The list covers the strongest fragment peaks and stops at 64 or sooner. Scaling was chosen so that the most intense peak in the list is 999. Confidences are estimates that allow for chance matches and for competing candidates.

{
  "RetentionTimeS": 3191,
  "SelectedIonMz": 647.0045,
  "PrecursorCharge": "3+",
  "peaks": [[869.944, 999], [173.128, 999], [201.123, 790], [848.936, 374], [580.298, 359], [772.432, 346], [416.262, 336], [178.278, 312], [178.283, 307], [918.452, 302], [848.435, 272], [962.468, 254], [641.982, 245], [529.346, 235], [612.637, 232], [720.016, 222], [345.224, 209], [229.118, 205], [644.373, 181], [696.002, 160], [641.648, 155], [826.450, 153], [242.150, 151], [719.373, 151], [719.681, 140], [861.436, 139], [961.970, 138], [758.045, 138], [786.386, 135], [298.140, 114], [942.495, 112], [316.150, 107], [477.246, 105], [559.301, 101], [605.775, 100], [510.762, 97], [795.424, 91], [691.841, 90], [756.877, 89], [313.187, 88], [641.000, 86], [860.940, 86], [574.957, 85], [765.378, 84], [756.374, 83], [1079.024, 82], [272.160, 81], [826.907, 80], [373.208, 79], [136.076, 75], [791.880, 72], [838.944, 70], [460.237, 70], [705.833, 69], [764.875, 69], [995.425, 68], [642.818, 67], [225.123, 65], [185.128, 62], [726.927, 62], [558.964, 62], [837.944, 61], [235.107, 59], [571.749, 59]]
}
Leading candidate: SIPLHEIETM[+15.9949]QDIAGLR (99%)
Elemental formula: C83H139N23O28S
Monoisotopic mass: 1937.9881 Da
Precursor mass error: +1.9 ppm
Intensity explained: 51%
Backbone bonds with an ion: 8 of 16
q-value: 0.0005
From protein: GTP pyrophosphokinase YjbM (yjbM, O31611)
Position in protein: 61-77
Protein's organism: Bacillus subtilis
Precursor neutral mass: 1937.992 Da
Ion assignments: 345.224 is y3 +GLR, 416.262 is y4 +A, 529.346 is y5 +I, 644.373 is y6 +D, 772.432 is y7 +Q, 460.237 is y8^2 +M[+15.9949], 764.875 is y13^2, 869.944 is y15^2 +PL, 580.298 is y15^3, 201.123 is b2 +SI, 705.833 is b12^2, 837.944 is y15-CH4SO^2, 860.940 is y15-H2O^2, 861.436 is y15-NH3^2, 173.128 is a2, 641.000 is precursor-H2O^3, 185.128 is internal-IA, 229.118 is internal-DI, 242.150 is internal-IAG, 477.246 is internal-PLHE, 719.373 is internal-PLHEIE, 765.378 is y13^2 isotope

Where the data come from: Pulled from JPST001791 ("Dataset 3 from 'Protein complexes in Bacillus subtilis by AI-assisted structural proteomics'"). Species of origin: Bacillus subtilis subsp. subtilis str. 168. The sample: strain: 168; material: cells, soluble proteome; treatment: in-cell crosslinking with DSSO; extract: crosslinked peptides enriched by cation exchange and size exclusion chromatography. Proteolysis was carried out with trypsin. What were the spectra measured on? Orbitrap Fusion Lumos.